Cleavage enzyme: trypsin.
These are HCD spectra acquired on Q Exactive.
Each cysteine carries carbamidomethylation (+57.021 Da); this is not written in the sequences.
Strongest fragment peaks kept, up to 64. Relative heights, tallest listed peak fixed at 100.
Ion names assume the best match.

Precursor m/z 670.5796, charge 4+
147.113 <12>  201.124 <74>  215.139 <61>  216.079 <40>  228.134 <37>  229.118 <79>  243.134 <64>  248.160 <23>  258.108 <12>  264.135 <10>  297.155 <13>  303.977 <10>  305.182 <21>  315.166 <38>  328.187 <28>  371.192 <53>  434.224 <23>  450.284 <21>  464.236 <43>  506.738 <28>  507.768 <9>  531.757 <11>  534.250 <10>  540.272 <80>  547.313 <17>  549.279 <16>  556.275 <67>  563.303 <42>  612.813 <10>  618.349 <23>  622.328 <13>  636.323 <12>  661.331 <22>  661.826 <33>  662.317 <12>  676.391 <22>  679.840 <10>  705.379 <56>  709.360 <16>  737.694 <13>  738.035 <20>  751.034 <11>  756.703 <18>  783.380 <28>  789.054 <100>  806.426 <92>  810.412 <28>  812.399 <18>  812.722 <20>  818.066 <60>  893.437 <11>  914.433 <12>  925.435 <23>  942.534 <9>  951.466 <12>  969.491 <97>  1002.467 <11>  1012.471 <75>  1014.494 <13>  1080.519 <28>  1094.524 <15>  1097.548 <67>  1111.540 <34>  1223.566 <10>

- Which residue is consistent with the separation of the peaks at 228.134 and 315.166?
  The separation is 87.032, consistent with serine (S) at residue mass 87.032.

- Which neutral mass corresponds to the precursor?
  From (m/z − 1.00728) × 4 we get 2678.289 Da.

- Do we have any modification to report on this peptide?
  The answer is no.

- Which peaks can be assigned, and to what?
  - y1, 147.113
- b3, 228.134
- y2, 248.160
- b4-H2O, 297.155
- b4, 315.166
- y4, 464.236
- y5, 563.303
- y6, 676.391
- y20³⁺, 737.694
- y20³⁺+i, 738.035
- y21³⁺, 756.703
- y22³⁺, 789.054
- y23³⁺, 818.066
- y8, 893.437
- y16²⁺, 914.433
- b20²⁺, 1002.467
- y10, 1094.524
- y11, 1223.566

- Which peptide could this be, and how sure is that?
    GGLSPGPSAKPEHLQESNGCLVSETK | very high
Further peaks fit a co-eluting peptide: LEQYTSAIEGTK/2 at m/z 670.34, with b2 243.134, y3 305.182, b3 371.192, y4 434.224, y5 547.313, y6 618.349, y7 705.379, y8 806.426, y9 969.491, y10 1097.548